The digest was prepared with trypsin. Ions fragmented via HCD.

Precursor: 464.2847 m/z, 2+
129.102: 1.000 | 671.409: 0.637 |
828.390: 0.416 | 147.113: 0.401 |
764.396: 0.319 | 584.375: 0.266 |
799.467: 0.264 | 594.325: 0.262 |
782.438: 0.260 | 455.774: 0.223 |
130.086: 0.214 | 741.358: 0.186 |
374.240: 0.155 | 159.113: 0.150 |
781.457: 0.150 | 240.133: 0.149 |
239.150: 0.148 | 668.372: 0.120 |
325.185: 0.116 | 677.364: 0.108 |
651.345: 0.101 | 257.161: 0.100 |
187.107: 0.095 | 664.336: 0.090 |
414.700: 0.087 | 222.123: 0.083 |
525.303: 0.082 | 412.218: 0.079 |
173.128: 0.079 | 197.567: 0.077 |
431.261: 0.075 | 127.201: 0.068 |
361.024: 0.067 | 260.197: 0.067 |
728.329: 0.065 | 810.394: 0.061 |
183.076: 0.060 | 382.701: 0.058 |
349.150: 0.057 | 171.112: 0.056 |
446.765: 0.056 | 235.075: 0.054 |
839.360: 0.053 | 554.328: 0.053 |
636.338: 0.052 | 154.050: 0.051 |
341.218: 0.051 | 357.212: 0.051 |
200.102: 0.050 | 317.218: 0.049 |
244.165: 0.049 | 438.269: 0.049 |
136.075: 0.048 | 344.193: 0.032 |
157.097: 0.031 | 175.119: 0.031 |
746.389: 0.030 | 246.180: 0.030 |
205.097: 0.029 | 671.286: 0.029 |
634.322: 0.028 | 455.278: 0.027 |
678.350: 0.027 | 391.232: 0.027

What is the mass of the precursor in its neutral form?
Using (m/z − 1.00728) × 2, the mass is 926.555 Da.

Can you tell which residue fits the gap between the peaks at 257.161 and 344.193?
The difference is 87.032, which corresponds to serine (S), residue mass 87.032.

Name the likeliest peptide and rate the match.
{"KQSPINIK": "99%"}

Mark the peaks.
y1-H2O = 129.102; y1-NH3 = 130.086; y1 = 147.113; b2-H2O = 239.150; b2-NH3 = 240.133; y4^2 = 244.165; b2 = 257.161; y2 = 260.197; internal-PIN = 325.185; internal-INI = 341.218; b3 = 344.193; y3-NH3 = 357.212; y3 = 374.240; b7^2 = 391.232; internal-SPIN = 412.218; internal-PINI = 438.269; precursor-H2O^2 = 455.278; precursor-NH3^2 = 455.774; b5 = 554.328; y5 = 584.375; b6-NH3 = 651.345; b6 = 668.372; y6 = 671.409; b7 = 781.457; y7-NH3 = 782.438; y7 = 799.467

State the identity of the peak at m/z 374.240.
m/z 374.240 = y3; the last 3 residues (NIK), charge 1+.